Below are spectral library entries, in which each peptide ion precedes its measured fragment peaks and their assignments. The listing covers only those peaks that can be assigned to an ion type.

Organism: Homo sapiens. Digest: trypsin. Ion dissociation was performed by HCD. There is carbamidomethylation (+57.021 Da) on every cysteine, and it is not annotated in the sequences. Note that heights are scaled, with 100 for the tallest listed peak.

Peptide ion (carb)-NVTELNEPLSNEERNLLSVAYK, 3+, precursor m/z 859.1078
158.056[100] [b1], 340.161[87] [b3-H2O], 866.964[80] [y15++]
257.124[72] [b2], 381.213[61] [y3], 469.203[60] [b4-H2O]
310.176[55] [y2], 988.503[48] [y17++], 129.102[46] [y1-H2O]
147.113[34] [y1], 1045.046[23] [y18++], 1732.921[22] [y15]
567.312[21] [y5], 231.097[20] [int. TE], 1522.788[18] [y13]
136.076[17] [Y immonium], 358.170[17] [b3], 229.129[17] [a2]
244.092[17] [int. NE], 130.086[17] [y1-NH3], 480.280[16] [y4]
1109.573[16] [y19++], 761.896[15] [y13++], 344.181[15] [int. TEL]
357.176[15] [int. ELN], 341.145[13] [b3-NH3], 228.134[12] [int. LN]
130.061[12] [a1], 201.122[12] [int. VT], 922.486[12] [y16-H2O++]
Probability correct: 0.99

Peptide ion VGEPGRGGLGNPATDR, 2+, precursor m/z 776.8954
634.328[100] [y13++], 175.119[44] [y1], 1378.671[32] [b15]
625.817[21] [y13-NH3++], 957.478[19] [y10], 768.386[18] [parent-NH3++]
994.507[16] [b11], 559.284[12] [y5], 767.888[11] [parent-H2O++]
730.348[7] [y7], 596.316[6] [b6], 625.323[5] [y13-H2O++]
542.255[5] [y5-NH3], 1396.695[4] [y14], 157.097[4] [b2]
1250.616[4] [y13-NH3], 290.146[4] [y2], 158.092[4] [y1-NH3]
977.482[3] [b11-NH3], 900.450[3] [y9], 374.167[2] [y3-NH3]
710.362[2] [b8], 1162.601[2] [b13], 656.300[2] [y6-NH3]
311.181[2] [int. PGR], 129.102[2] [a2], 385.171[2] [int. PATD]
Probability correct: 0.99

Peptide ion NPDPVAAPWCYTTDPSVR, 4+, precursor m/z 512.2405
458.272[100] [y4], 136.076[23] [Y immonium], 594.288[20] [b6]
229.640[20] [y4++], 284.139[15] [int. PW], 665.327[15] [b7]
361.219[15] [y3], 523.251[12] [b5], 674.347[11] [y6]
444.170[11] [int. PWC], 175.119[10] [y1], 212.103[9] [b2]
256.145[9] [int. PW-CO], 159.092[7] [W immonium], 573.298[7] [y5]
268.166[7] [int. PVA], 775.393[6] [y7], 441.247[6] [y4-NH3]
1098.496[6] [y9], 424.182[5] [b4], 577.262[5] [b6-NH3]
648.301[5] [b7-NH3], 133.043[5] [C(cam) immonium], 607.233[5] [int. PWCY]
440.263[4] [y4-H2O], 217.082[4] [int. TD], 339.203[4] [int. PVAA]
506.223[4] [b5-NH3], 185.094[4] [int. PS], 195.076[4] [b2-NH3]
Probability correct: 0.99

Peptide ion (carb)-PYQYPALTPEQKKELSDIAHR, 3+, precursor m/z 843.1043
967.028[100] [y17++], 141.066[94] [b1], 304.129[82] [b2]
775.917[70] [y13++], 1550.827[57] [y13], 432.187[52] [b3]
496.298[40] [y4], 173.129[37] [int. LS-CO], 175.119[35] [y1]
389.182[33] [int. QYP], 276.134[33] [a2], 1048.558[32] [y18++]
1068.581[31] [y9], 940.487[28] [y8], 611.328[27] [y5]
169.097[27] [int. PA], 282.181[24] [int. PAL], 201.124[23] [int. LS]
292.129[22] [int. YQ], 826.440[18] [y14++], 136.076[18] [Y immonium]
383.232[16] [int. PALT], 264.133[16] [int. YQ-CO], 811.444[15] [y7]
918.510[14] [y16++], 355.162[13] [int. PEQ], 958.027[13] [y17-H2O++]
261.124[12] [int. YP], 698.362[12] [y6]
Probability correct: 0.99